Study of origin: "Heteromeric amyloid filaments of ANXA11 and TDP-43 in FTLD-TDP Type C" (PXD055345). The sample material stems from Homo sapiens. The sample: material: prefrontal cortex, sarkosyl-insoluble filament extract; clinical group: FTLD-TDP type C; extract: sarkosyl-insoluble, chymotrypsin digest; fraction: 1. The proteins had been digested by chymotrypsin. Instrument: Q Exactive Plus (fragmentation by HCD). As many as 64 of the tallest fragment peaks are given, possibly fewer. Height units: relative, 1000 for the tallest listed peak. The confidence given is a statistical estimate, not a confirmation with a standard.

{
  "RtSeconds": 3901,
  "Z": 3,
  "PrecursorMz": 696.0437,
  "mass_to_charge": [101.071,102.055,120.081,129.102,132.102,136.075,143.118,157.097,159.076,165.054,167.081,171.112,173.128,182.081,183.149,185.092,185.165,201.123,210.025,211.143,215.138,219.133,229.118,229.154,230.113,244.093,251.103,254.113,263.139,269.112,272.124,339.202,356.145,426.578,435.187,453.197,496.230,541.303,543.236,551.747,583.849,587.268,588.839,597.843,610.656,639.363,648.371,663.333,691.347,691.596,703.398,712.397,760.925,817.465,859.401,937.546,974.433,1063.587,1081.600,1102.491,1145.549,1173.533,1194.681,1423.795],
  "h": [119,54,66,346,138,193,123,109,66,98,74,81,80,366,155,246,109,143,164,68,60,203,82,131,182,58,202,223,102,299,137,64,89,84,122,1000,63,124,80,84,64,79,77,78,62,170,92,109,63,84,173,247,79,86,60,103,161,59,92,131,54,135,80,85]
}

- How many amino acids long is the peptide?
  21 residues.

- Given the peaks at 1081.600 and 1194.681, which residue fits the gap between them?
  They sit 113.081 apart, and that matches leucine or isoleucine (L/I) (residue mass 113.084).

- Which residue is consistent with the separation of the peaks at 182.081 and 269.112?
  The spacing of 87.031 matches serine (S), whose residue mass is 87.032.

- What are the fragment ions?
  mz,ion
101.071,Q immonium
102.055,E immonium
129.102,internal VG-CO
136.075,Y immonium
143.118,a2
157.097,internal VG
167.081,internal PS-H2O
171.112,b2
173.128,internal SI-CO
182.081,y1
183.149,internal PL-CO
185.092,internal PS
201.123,internal SI
211.143,internal PL
215.138,internal IT
230.113,internal TQ
251.103,y2-H2O
254.113,internal PSS-H2O
269.112,y2
272.124,internal PSS
339.202,b4-NH3
356.145,y3
435.187,y4-H2O
453.197,y4
541.303,b12++
588.839,b13-H2O++
597.843,b13++
639.363,b14-H2O++
648.371,b14++
663.333,y6
703.398,b15-H2O++
712.397,b15++
760.925,b16++
817.465,b17++
937.546,b10
1063.587,b12-H2O
1081.600,b12
1194.681,b13
1423.795,b15

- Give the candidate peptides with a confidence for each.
  1. AVKGPKGEAVGSITQPLPSSY (prob. 0.99)

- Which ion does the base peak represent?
  m/z 453.197 corresponds to y4, i.e. the last 4 residues (PSSY), charge 1+.

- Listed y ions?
  y1, y2, y3, y4 and y6.

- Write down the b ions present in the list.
  b2, b10, b12, b13, b14, b15, b16 and b17.